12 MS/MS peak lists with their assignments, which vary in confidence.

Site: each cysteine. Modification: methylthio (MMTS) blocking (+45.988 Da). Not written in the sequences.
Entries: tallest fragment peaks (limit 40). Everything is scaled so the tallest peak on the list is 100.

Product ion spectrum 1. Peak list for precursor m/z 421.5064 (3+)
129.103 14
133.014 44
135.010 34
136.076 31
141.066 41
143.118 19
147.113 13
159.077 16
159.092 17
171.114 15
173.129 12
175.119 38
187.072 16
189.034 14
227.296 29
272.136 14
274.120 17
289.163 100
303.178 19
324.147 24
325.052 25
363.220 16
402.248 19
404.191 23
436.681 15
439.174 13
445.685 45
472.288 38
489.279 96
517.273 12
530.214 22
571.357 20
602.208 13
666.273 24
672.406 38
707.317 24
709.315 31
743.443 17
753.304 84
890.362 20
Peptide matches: {"ADWHSCLDNR": 0.99}
Chemical formula: C51H75N17O17S2; Error: +0.4 ppm; Measured neutral mass: 1261.497 Da
Fragment annotation: 175.119 [y(1)]; 289.163 [y(2)]; 404.191 [y(3)]; 517.273 [y(4)]; 666.273 [y(5)]; 753.304 [y(6)]; 890.362 [y(7)]; 445.685 [y(7)^2]; 187.072 [b(2)]; 272.136 [y(2)-NH3]; 436.681 [y(7)-H2O^2]; 530.214 [y(8)-NH3^2]; 159.077 [a(2)]; 439.174 [int(DWH)]; 159.092 [W immonium]

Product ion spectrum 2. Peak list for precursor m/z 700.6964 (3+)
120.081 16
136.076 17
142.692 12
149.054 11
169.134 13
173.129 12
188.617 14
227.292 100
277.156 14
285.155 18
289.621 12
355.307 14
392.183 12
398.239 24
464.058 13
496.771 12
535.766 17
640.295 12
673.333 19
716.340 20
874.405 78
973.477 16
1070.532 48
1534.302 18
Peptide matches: {"VANIIYLDQPVGTGFSYSR": 0.90}
Chemical formula: C96H146N24O29; Error: -0.7 ppm; Measured neutral mass: 2099.067 Da
Fragment annotation: 716.340 [y(6)]; 874.405 [y(8)]; 973.477 [y(9)]; 1070.532 [y(10)]; 535.766 [y(10)^2]; 285.155 [b(3)]; 398.239 [b(4)]; 277.156 [int(IY)]; 392.183 [int(YLD)]; 120.081 [F immonium]; 136.076 [Y immonium]

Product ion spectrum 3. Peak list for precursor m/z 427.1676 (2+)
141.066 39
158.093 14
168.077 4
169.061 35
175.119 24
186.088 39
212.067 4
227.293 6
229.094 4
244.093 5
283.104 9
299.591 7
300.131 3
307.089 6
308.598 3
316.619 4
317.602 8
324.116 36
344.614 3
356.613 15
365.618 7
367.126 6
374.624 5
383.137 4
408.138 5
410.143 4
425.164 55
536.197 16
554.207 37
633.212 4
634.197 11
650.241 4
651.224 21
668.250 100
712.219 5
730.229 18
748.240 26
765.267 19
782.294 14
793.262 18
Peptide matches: {"ANNETCR": 0.99}
Chemical formula: C30H52N12O13S2; Error: -1.4 ppm; Measured neutral mass: 852.321 Da
Fragment annotation: 175.119 [y(1)]; 324.116 [y(2)]; 425.164 [y(3)]; 554.207 [y(4)]; 668.250 [y(5)]; 782.294 [y(6)]; 186.088 [b(2)]; 300.131 [b(3)]; 307.089 [y(2)-NH3]; 408.138 [y(3)-NH3]; 536.197 [y(4)-H2O]; 650.241 [y(5)-H2O]; 651.224 [y(5)-NH3]; 765.267 [y(6)-NH3]; 383.137 [y(6)-NH3^2]; 168.077 [b(2)-H2O]; 169.061 [b(2)-NH3]; 283.104 [b(3)-NH3]; 158.093 [a(2)]; 229.094 [int(NN)]; 244.093 [int(NE)]

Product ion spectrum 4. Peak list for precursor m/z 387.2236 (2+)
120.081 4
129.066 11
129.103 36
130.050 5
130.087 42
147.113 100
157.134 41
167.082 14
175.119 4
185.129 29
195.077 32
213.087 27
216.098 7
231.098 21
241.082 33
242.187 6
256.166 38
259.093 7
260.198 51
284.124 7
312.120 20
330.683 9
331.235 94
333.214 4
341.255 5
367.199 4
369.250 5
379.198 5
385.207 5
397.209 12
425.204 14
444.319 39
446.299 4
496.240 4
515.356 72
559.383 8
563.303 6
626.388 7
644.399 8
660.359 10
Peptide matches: {"EEALAIK": 0.99}
Chemical formula: C34H60N8O12; Error: -0.5 ppm; Measured neutral mass: 772.433 Da
Fragment annotation: 147.113 [y(1)]; 260.198 [y(2)]; 331.235 [y(3)]; 444.319 [y(4)]; 515.356 [y(5)]; 644.399 [y(6)]; 259.093 [b(2)]; 129.103 [y(1)-H2O]; 130.087 [y(1)-NH3]; 242.187 [y(2)-H2O]; 626.388 [y(6)-H2O]; 241.082 [b(2)-H2O]; 312.120 [b(3)-H2O]; 425.204 [b(4)-H2O]; 496.240 [b(5)-H2O]; 231.098 [a(2)]; 157.134 [int(AL-CO)]; 185.129 [int(AL)]; 256.166 [int(ALA)]; 369.250 [int(ALAI)]; 385.207 [int(EALA)]

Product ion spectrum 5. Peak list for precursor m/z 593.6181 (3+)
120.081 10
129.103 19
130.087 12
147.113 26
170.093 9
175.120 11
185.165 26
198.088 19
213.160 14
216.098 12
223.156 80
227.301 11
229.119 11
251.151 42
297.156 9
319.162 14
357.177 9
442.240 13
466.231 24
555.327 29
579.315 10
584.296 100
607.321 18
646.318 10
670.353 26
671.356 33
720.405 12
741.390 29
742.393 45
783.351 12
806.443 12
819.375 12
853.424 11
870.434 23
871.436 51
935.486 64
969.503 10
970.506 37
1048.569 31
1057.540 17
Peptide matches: {"KLLECGEVSQQDIDR": 0.60, "none of these": 0.40}
Measured neutral mass: 1777.832 Da
Fragment annotation: 175.120 [y(1)]; 646.318 [y(5)]; 819.375 [b(7)]

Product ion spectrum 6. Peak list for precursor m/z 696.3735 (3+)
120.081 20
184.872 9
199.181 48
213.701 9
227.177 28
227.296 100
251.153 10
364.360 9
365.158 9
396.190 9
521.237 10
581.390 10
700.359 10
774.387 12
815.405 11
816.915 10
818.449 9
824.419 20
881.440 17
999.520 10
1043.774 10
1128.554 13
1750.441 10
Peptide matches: {"ILVNTFSALEHDALTSVEK": 0.90}
Chemical formula: C93H151N23O31; Error: +1.9 ppm; Measured neutral mass: 2086.099 Da
Fragment annotation: 999.520 [y(9)]; 1128.554 [y(10)]; 700.359 [y(13)^2]; 824.419 [y(15)^2]; 881.440 [y(16)^2]; 227.177 [b(2)]; 199.181 [a(2)]; 120.081 [F immonium]

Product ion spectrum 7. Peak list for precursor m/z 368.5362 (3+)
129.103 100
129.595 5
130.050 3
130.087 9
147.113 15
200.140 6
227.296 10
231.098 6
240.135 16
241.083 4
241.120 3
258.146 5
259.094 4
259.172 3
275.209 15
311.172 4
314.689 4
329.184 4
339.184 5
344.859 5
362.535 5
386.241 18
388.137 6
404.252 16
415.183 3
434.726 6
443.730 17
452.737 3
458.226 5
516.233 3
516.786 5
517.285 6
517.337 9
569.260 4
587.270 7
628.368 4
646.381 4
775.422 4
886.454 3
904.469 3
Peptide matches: {"AKEEEIEKK": 0.99}
Chemical formula: C47H82N12O18; Error: -0.2 ppm; Measured neutral mass: 1102.587 Da
Fragment annotation: 147.113 [y(1)]; 275.209 [y(2)]; 404.252 [y(3)]; 517.337 [y(4)]; 259.172 [y(4)^2]; 646.381 [y(5)]; 775.422 [y(6)]; 904.469 [y(7)]; 452.737 [y(7)^2]; 516.786 [y(8)^2]; 344.859 [y(8)^3]; 200.140 [b(2)]; 329.184 [b(3)]; 458.226 [b(4)]; 587.270 [b(5)]; 129.103 [y(1)-H2O]; 130.087 [y(1)-NH3]; 129.595 [y(2)-NH3^2]; 386.241 [y(3)-H2O]; 628.368 [y(5)-H2O]; 314.689 [y(5)-H2O^2]; 886.454 [y(7)-H2O]; 443.730 [y(7)-H2O^2]; 311.172 [b(3)-H2O]; 569.260 [b(5)-H2O]; 362.535 [p-H2O^3]; 231.098 [int(EE-CO)]; 240.135 [int(KE-H2O)]; 241.083 [int(EE-H2O)]; 258.146 [int(KE)]; 259.094 [int(EE)]; 388.137 [int(EEE)]; 516.233 [int(KEEE)]; 517.285 [y(8)^2 M+1]

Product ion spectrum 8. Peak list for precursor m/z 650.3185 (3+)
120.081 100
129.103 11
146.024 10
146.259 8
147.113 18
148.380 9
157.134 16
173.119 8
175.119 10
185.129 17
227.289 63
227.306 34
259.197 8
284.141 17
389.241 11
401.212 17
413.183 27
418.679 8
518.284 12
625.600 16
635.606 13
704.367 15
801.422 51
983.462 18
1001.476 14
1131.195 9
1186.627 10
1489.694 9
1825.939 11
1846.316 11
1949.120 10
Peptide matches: {"LALYHDSNSFPWEIEK": 0.90}
Chemical formula: C91H129N21O27; Error: -1.5 ppm; Measured neutral mass: 1947.934 Da
Fragment annotation: 147.113 [y(1)]; 389.241 [y(3)]; 518.284 [y(4)]; 704.367 [y(5)]; 801.422 [y(6)]; 401.212 [y(6)^2]; 185.129 [b(2)]; 1001.476 [b(9)]; 129.103 [y(1)-H2O]; 983.462 [b(9)-H2O]; 157.134 [a(2)]; 284.141 [int(PW)]; 413.183 [int(PWE)]; 120.081 [F immonium]

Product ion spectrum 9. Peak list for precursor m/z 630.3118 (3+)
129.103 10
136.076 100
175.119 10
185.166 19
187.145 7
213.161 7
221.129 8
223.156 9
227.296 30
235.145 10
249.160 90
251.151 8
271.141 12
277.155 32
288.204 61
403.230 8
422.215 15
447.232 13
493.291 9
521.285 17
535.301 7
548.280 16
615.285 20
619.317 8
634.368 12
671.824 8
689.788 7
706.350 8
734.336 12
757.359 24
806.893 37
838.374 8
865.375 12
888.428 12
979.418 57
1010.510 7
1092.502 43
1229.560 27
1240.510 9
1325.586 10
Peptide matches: {"LYVGNLHINMSEDDLR": 0.99}
Chemical formula: C81H129N23O27S; Error: -0.7 ppm; Measured neutral mass: 1887.914 Da
Fragment annotation: 175.119 [y(1)]; 288.204 [y(2)]; 403.230 [y(3)]; 734.336 [y(6)]; 865.375 [y(7)]; 979.418 [y(8)]; 1092.502 [y(9)]; 1229.560 [y(10)]; 615.285 [y(10)^2]; 671.824 [y(11)^2]; 757.359 [y(13)^2]; 806.893 [y(14)^2]; 888.428 [y(15)^2]; 277.155 [b(2)]; 249.160 [a(2)]; 223.156 [int(LH-CO)]; 251.151 [int(LH)]; 271.141 [int(VGN)]; 422.215 [int(GNLH)]; 136.076 [Y immonium]

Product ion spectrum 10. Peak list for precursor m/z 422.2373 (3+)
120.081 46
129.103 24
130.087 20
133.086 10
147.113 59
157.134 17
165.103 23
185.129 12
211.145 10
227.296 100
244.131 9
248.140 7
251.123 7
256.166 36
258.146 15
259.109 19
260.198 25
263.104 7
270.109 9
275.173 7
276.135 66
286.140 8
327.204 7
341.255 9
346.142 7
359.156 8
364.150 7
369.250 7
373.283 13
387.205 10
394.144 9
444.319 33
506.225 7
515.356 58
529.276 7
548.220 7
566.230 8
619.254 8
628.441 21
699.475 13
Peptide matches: {"MFDTAALAALLK": 0.99}
Chemical formula: C58H97N13O16S; Error: +0.3 ppm; Measured neutral mass: 1263.690 Da
Fragment annotation: 147.113 [y(1)]; 260.198 [y(2)]; 373.283 [y(3)]; 444.319 [y(4)]; 515.356 [y(5)]; 628.441 [y(6)]; 699.475 [y(7)]; 394.144 [b(3)]; 566.230 [b(5)]; 129.103 [y(1)-H2O]; 130.087 [y(1)-NH3]; 548.220 [b(5)-H2O]; 619.254 [b(6)-H2O]; 251.123 [a(2)]; 157.134 [int(AL-CO)]; 185.129 [int(AL)]; 244.131 [int(TAA)]; 256.166 [int(AAL)]; 263.104 [int(FD)]; 327.204 [int(AALA)]; 346.142 [int(FDT-H2O)]; 359.156 [int(DTAA)]; 364.150 [int(FDT)]; 369.250 [int(LAAL)]; 120.081 [F immonium]

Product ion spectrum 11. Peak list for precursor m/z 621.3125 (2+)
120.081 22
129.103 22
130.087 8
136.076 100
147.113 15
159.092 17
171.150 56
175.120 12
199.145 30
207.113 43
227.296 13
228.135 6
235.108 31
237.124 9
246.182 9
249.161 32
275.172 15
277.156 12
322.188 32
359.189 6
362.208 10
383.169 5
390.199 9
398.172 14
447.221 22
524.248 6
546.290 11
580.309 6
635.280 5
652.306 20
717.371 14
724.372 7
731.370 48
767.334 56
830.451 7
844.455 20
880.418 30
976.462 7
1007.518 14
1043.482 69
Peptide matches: {"VVYIDQSDFR": 0.99}
Chemical formula: C56H84N14O18; Error: +1.3 ppm; Measured neutral mass: 1240.610 Da
Fragment annotation: 175.120 [y(1)]; 322.188 [y(2)]; 524.248 [y(4)]; 652.306 [y(5)]; 767.334 [y(6)]; 880.418 [y(7)]; 1043.482 [y(8)]; 199.145 [b(2)]; 362.208 [b(3)]; 635.280 [y(5)-NH3]; 171.150 [a(2)]; 249.161 [int(YI-CO)]; 277.156 [int(YI)]; 120.081 [F immonium]; 136.076 [Y immonium]

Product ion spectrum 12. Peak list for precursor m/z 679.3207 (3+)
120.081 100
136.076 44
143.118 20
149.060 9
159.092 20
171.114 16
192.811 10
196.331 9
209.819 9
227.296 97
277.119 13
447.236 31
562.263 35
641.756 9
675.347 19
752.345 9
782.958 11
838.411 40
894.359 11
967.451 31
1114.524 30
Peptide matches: {"VAFSADSIMFEYLDGGWK": 0.90}
Chemical formula: C95H134N20O28S; Error: +0.3 ppm; Measured neutral mass: 2034.940 Da
Fragment annotation: 447.236 [y(4)]; 562.263 [y(5)]; 675.347 [y(6)]; 838.411 [y(7)]; 967.451 [y(8)]; 1114.524 [y(9)]; 171.114 [b(2)]; 143.118 [a(2)]; 277.119 [int(FE)]; 120.081 [F immonium]; 136.076 [Y immonium]; 159.092 [W immonium]

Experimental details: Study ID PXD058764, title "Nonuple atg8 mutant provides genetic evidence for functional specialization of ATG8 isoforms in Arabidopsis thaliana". Sample organism: Arabidopsis thaliana. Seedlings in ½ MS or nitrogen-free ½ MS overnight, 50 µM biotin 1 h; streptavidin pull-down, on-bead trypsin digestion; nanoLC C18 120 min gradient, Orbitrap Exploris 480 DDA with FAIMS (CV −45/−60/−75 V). Conditions of this sample: strain: Col-0; material: seedlings, 7-day-old; extract: streptavidin pull-down of biotinylated proteins, on-bead trypsin digest. Proteolysis was carried out with trypsin. Instrument = Orbitrap Exploris 480; fragmentation = HCD.